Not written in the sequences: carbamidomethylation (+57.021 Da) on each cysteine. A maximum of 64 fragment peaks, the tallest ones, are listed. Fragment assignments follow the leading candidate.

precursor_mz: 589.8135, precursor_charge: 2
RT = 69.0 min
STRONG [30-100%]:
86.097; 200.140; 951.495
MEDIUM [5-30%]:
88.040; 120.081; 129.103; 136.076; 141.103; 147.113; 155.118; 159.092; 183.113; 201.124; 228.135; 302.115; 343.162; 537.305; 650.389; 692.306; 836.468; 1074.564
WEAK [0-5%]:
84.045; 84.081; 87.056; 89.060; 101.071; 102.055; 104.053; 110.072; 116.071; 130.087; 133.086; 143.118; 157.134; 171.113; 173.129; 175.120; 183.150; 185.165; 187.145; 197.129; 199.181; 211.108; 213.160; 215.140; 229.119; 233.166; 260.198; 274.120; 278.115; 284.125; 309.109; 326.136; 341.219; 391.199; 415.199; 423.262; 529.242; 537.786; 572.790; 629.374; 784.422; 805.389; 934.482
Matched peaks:
147.113  y1
260.198  y2
423.262  y3
537.305  y4
650.389  y5
836.468  y6
951.495  y7
228.135  b2
343.162  b3
529.242  b4
129.103  y1-H2O
130.087  y1-NH3
211.108  b2-NH3
326.136  b3-NH3
87.056  a1
200.140  a2
201.124  internal ID-CO
229.119  internal ID
274.120  internal DW-CO
278.115  internal NY
302.115  internal DW
391.199  internal INY
415.199  internal IDW
84.081  immonium K-NH3
86.097  immonium L/I
88.040  immonium D
136.076  immonium Y
159.092  immonium W
Assignment: NIDWINYLK (0.99)
PTMs: none
Elemental formula: C56H83N13O15
Mass error: -0.6 ppm
Matched intensity: 73%
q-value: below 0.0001
Observed mass: 1177.612 Da
Residues the ladder does not order: N1-I2

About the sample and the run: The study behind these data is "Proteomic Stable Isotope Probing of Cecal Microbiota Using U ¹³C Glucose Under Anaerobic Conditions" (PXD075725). Sample conditions: organism: mouse cecal microbiota; treatment: 100% U-13C glucose labelling; medium: deoxygenated M9 medium with 0.3 g/L sodium thioglycolate; setting: anaerobic incubation. The protein sample was treated with trypsin for digestion. Instrument: Orbitrap Fusion Lumos, HCD.